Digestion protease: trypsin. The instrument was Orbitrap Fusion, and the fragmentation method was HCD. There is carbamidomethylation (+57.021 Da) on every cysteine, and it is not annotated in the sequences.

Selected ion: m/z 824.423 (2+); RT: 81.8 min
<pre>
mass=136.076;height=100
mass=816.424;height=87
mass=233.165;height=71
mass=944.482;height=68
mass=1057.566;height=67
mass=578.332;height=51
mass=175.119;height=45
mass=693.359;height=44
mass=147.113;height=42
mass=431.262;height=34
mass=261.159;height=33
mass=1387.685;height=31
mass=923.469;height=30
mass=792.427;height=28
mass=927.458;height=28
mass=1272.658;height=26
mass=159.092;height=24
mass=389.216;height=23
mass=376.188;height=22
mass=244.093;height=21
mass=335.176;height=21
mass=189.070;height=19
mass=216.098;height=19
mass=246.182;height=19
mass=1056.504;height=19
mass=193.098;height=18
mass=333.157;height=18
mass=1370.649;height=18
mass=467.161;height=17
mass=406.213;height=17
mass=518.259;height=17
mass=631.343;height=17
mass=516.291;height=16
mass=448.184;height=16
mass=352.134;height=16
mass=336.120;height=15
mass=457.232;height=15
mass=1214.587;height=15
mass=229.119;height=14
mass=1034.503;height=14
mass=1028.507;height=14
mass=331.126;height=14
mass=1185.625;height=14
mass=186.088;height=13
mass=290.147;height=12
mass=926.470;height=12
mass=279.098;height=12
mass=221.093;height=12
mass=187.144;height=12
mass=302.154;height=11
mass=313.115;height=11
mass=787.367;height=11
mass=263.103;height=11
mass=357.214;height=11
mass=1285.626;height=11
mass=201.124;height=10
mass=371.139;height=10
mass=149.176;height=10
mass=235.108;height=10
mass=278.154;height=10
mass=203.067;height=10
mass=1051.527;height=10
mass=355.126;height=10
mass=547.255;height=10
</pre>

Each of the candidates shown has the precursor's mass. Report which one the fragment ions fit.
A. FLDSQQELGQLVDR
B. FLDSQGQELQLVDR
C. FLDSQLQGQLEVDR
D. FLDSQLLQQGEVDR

Answer: C

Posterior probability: 99%
Ions assigned: y1 = 175.119, y2 = 290.147, y3 = 389.216, y4 = 518.259, y5 = 631.343, y7 = 816.424, y8 = 944.482, y9 = 1057.566, y10 = 1185.625, y11 = 1272.658, y12 = 1387.685, b2 = 261.159, b3 = 376.188, y8-18 = 926.470, y8-17 = 927.458, y12-17 = 1370.649, a2 = 233.165, internal DSQ-18 = 313.115, internal DSQ = 331.126, internal LEVD = 457.232